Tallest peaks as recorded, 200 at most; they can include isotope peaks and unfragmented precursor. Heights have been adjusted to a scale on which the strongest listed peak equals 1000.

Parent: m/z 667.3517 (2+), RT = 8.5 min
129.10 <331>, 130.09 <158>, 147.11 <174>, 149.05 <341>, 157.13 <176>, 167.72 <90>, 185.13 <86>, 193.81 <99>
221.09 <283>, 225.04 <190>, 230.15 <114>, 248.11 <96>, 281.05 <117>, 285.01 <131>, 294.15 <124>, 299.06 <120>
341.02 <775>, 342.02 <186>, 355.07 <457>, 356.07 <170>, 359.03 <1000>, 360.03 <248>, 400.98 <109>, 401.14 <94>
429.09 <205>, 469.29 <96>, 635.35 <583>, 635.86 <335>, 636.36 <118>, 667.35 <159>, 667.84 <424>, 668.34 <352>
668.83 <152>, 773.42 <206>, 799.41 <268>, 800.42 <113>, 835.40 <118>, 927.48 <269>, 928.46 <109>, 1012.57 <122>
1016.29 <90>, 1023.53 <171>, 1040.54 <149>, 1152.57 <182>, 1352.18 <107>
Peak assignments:
147.11: y1
294.15: y2
469.29: b5
799.41: b8
927.48: b9
1040.54: b10
129.10: y1-H2O
130.09: y1-NH3
230.15: y2-CH4SO
1023.53: b10-NH3
635.35: parent-CH4SO(2+)
635.86: parent-CH4SO(2+) isotope
636.36: parent-CH4SO(2+) 2nd isotope
800.42: b8 isotope
Top candidate: RGGVVSQDQLM[Oxidation]K
Assignment confidence: 90%
Mods: oxidation on M11; Formula: C54H96N18O19S; Monoisotopic mass: 1332.6820 Da; Precursor error: +5.1 ppm; Explained intensity: 30%; Cleavages seen: 5 of 11; Protein match: Cytochrome oxidase assembly protein SHY1 (SHY1, P53266); Residues the ladder does not order: R1-V5, S6-D8

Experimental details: In terms of species, the sample is from Saccharomyces cerevisiae. The study screens AMPylated (and phosphorylated) proteins in yeast mitochondria from wild-type cells and cells lacking the SelO-family AMPylase Fmp40. Percoll-purified mitochondria from both strains were analysed label-free, alongside Trx3-myc pull-downs from both backgrounds. A role for Atp16 serine 29 modification in ATP synthase coupling was then tested with point mutants. Recorded for this sample: material: mitochondria; genotype: fmp40 deletion; method: Orbitrap Exploris 480, DDA positive mode. Proteins were digested with trypsin. The method of fragmentation was HCD.